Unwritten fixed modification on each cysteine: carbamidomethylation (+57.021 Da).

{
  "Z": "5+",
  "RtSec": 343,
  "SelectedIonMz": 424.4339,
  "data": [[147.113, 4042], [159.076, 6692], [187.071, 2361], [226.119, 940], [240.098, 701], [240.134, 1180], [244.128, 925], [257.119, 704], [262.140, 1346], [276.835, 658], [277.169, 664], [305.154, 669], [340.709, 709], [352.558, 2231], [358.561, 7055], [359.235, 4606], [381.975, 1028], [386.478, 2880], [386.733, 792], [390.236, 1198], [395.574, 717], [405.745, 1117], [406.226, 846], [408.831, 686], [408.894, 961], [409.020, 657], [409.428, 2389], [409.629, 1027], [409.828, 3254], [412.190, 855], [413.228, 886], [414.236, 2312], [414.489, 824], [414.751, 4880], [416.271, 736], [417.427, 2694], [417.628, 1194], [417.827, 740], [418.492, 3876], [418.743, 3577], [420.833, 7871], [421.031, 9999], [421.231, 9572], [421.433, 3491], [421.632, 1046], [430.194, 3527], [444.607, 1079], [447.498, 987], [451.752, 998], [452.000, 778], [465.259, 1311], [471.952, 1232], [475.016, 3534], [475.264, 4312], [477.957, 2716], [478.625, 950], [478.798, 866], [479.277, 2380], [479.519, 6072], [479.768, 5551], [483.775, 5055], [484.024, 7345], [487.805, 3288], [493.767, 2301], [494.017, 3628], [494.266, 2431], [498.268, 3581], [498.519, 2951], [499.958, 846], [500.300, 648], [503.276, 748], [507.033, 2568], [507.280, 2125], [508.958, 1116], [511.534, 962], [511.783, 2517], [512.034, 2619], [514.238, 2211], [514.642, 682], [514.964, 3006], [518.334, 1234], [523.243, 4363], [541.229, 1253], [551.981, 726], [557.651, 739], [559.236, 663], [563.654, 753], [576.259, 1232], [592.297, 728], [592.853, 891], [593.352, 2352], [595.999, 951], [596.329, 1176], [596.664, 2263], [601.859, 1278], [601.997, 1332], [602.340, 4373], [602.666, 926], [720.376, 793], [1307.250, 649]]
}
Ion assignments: 147.113 [y(1)], 262.140 [y(2)], 390.236 [y(3)], 518.334 [y(4)], 359.235 [y(6)++], 487.805 [y(8)++], 358.561 [y(9)+++], 601.859 [y(10)++], 477.957 [y(12)+++], 563.654 [y(14)+++], 601.997 [y(15)+++], 187.071 [b(2)], 430.194 [b(4)], 559.236 [b(5)], 523.243 [b(9)++], 244.128 [y(2)-H2O], 414.751 [y(7)-H2O++], 478.798 [y(8)-H2O++], 592.853 [y(10)-H2O++], 593.352 [y(10)-NH3++], 541.229 [b(5)-H2O], 514.238 [b(9)-H2O++], 159.076 [a(2)], 420.833 [precursor-H2O^5], 421.031 [precursor-NH3^5], 421.231 [precursor-NH3^5 M+1], 421.433 [precursor-NH3^5 M+2], 421.632 [precursor-NH3^5 M+3]
Candidate peptides:
1) GEKDEQTKEVKEAKKKDK | 0.99
Molecular formula: C89H156N26O33
Monoisotopic mass: 2117.1328 Da
Error: +0.1 ppm
Share of listed intensity explained: 41%
Source protein: Spartin (SPART, Q8N0X7)
Residues: 649-666
Taxon: Homo sapiens
Order taken from the database: G1-E2, T7-K8, K11-E12, A13-K14

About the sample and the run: This sample is of Homo sapiens origin. The proteins had been digested by trypsin. Fragmentation mode: HCD.